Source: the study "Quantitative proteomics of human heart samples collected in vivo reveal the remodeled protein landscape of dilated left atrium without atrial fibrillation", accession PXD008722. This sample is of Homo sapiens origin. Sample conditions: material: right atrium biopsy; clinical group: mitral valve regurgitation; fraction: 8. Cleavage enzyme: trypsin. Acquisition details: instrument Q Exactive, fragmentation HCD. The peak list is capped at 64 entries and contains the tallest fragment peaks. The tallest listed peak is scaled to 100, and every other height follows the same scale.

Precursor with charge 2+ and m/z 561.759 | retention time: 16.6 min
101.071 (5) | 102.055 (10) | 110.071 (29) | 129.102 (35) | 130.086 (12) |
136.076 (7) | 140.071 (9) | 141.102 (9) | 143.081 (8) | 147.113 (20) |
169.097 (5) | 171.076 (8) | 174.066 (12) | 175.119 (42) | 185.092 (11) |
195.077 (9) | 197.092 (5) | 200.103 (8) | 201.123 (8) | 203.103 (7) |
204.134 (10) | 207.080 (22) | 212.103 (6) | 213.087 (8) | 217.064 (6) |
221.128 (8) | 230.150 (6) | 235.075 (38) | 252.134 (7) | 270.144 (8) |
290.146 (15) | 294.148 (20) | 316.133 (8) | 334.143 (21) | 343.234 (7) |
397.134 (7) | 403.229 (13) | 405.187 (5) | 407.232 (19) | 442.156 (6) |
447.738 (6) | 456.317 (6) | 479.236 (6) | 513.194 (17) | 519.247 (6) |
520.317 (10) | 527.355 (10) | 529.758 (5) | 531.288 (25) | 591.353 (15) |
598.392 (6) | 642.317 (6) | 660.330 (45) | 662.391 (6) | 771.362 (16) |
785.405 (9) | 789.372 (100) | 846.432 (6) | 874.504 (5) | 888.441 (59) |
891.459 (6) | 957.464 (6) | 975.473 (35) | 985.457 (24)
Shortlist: {"M(+15.99)SVEEQIDR": 0.99}
Modifications: oxidation on M1
Formula: C44H75N13O19S
Calculated mass: 1121.5023 Da
Bonds covered: 8 of 8
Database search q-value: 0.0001
Order taken from the database: none
Ion assignments: y1+ (175.119), y2+ (290.146), y3+ (403.229), y4+ (531.288), y5+ (660.330), y6+ (789.372), y7+ (888.441), y8+ (975.473), b2+ (235.075), b3+ (334.143), y5-H2O+ (642.317), y6-H2O+ (771.362), y8-H2O+ (957.464), y8-H2O++ (479.236), b2-CH4SO+ (171.076), b2-H2O+ (217.064), b3-CH4SO+ (270.144), b3-H2O+ (316.133), a2+ (207.080), precursor-CH4SO++ (529.758), imm Q (101.071), imm E (102.055)